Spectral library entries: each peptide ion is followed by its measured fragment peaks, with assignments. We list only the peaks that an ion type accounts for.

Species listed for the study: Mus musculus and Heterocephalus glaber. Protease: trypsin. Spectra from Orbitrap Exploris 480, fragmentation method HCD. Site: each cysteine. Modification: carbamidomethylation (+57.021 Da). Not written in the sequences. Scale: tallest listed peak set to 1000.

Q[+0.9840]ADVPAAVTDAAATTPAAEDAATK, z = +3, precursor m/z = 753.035
873.433: 1000 <y9>
316.114: 403 <b3>
298.103: 351 <b3-H2O>
369.179: 279 <internal PAAE>
437.221: 265 <y9++>
240.134: 257 <internal PAA>
387.190: 211 <a4>
555.277: 195 <internal PAAVTD>
1075.527: 189 <y11>
339.201: 156 <internal VPAA>
776.386: 152 <y8>
974.476: 144 <y10>
705.342: 140 <y7>
1146.565: 138 <y12>
415.182: 133 <b4>
654.310: 114 <b7>
169.097: 102 <internal PA>
129.103: 99 <y1-H2O>
634.306: 92 <y6>
183.077: 90 <b2-H2O>
390.237: 88 <y4>
141.103: 87 <internal PA-CO>
397.171: 86 <b4-H2O>
855.429: 86 <y9-H2O>
1217.604: 83 <y13>
187.108: 73 <y4-NH3++>
201.088: 71 <b2>
484.204: 68 <internal PAAED>
505.262: 65 <y5>
529.261: 61 <y11-H2O++>
248.160: 57 <y2>
359.157: 55 <internal TDAA>
147.113: 54 <y1>
171.114: 51 <internal AV>
1040.492: 48 <b11>
912.964: 46 <y20-H2O++>
440.254: 46 <internal PAAVT>
130.086: 43 <y1-NH3>
173.093: 41 <a2>
286.141: 40 <internal ADV>
565.267: 39 <b6-H2O>
288.120: 37 <a3>
217.081: 35 <internal TD>
Estimated probability: 0.99

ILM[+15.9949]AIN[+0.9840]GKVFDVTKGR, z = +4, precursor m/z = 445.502
611.334: 1000 <y11++>
822.446: 882 <y7>
461.280: 568 <y4>
199.181: 550 <a2>
675.380: 490 <y6>
921.517: 418 <y8>
703.395: 381 <y13++>
553.821: 356 <y10++>
560.353: 346 <y5>
667.876: 309 <y12++>
191.085: 271 <internal M[+15.9949]A-CO>
332.164: 260 <internal LM[+15.9949]A>
360.237: 256 <y3>
411.728: 253 <y7++>
219.080: 246 <internal M[+15.9949]A>
261.127: 217 <internal LM[+15.9949]>
157.133: 185 <internal AI-CO>
400.219: 185 <internal N[+0.9840]GKV>
301.152: 166 <internal N[+0.9840]GK>
232.141: 151 <y2>
280.681: 147 <y5++>
227.175: 136 <b2>
1221.665: 133 <y11>
602.828: 109 <y11-H2O++ 13C>
369.549: 102 <y10+++>
120.081: 93 <immonium F>
602.329: 82 <y11-H2O++>
186.124: 76 <internal GK>
744.915: 76 <y14-CH4SO++>
776.908: 73 <y14++>
518.280: 70 <y14+++>
374.209: 65 <b3>
525.313: 53 <y9++>
175.119: 50 <y1>
362.174: 49 <internal VFD>
407.891: 44 <y11+++>
414.237: 36 <internal IN[+0.9840]GK>
1204.635: 35 <y11-NH3>
231.146: 33 <y4++>
185.129: 27 <internal AI>
Estimated probability: 0.99